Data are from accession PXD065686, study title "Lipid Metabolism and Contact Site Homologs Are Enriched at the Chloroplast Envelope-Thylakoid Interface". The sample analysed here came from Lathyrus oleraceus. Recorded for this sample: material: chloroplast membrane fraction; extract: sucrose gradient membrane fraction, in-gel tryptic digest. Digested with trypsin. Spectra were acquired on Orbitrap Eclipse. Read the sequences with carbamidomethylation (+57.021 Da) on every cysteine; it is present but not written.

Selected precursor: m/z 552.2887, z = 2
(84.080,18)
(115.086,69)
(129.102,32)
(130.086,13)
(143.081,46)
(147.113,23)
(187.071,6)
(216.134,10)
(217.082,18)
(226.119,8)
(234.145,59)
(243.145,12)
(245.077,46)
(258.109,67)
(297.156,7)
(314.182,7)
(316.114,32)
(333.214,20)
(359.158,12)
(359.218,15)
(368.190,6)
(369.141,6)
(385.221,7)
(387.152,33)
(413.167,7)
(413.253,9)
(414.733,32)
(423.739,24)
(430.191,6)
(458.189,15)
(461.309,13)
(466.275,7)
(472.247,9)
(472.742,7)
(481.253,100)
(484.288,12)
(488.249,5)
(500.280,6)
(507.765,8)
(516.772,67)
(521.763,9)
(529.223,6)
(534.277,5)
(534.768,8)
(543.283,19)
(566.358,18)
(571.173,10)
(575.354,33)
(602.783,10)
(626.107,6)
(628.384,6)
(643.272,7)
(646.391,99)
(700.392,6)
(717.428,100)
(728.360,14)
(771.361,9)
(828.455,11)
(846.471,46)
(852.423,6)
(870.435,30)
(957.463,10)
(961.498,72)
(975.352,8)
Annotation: y1 +K = 147.113 | y2 +S = 234.145 | y3 +V = 333.214 | y4 +K = 461.309 | y5 +N = 575.354 | y6 +A = 646.391 | y7 +A = 717.428 | y7++ = 359.218 | y8 +E = 846.471 | y8++ = 423.739 | y9 +D = 961.498 | y9++ = 481.253 | y10++ +A = 516.772 | b2 +AA = 143.081 | b3 +D = 258.109 | b4 +E = 387.152 | b5 +A = 458.189 | b6 +A = 529.223 | b7 +N = 643.272 | b8 +K = 771.361 | b9 +V = 870.435 | b10 +S = 957.463 | y1-H2O = 129.102 | y1-NH3 = 130.086 | y2-H2O = 216.134 | y6-H2O = 628.384 | y8-H2O = 828.455 | y8-H2O++ = 414.733 | y9-H2O++ = 472.247 | y9-NH3++ = 472.742 | y10-H2O++ = 507.765 | b4-H2O = 369.141 | b9-H2O = 852.423 | a2 = 115.086 | a4 = 359.158 | parent-H2O++ = 543.283 | internal-AD = 187.071 | internal-DE-CO = 217.082 | internal-NK = 243.145 | internal-DE = 245.077 | internal-ANK = 314.182 | internal-ADE = 316.114 | internal-AANK = 385.221 | internal-ANKV = 413.253 | imm. K-NH3 = 84.080
Best candidate: AADEAANKVSK
ID confidence: 99%
PTMs: none; Calculated monoisotopic mass: 1102.5619 Da; Mass error: +0.9 ppm; Bonds covered: 10 of 10; Protein: NAD(P)-binding domain-containing protein (KIW84_075688, A0A9D4ZZT6); Residues: 375-385; Protein's organism: Pisum sativum; Measured neutral mass: 1102.563 Da; Residues whose order the peaks leave open: none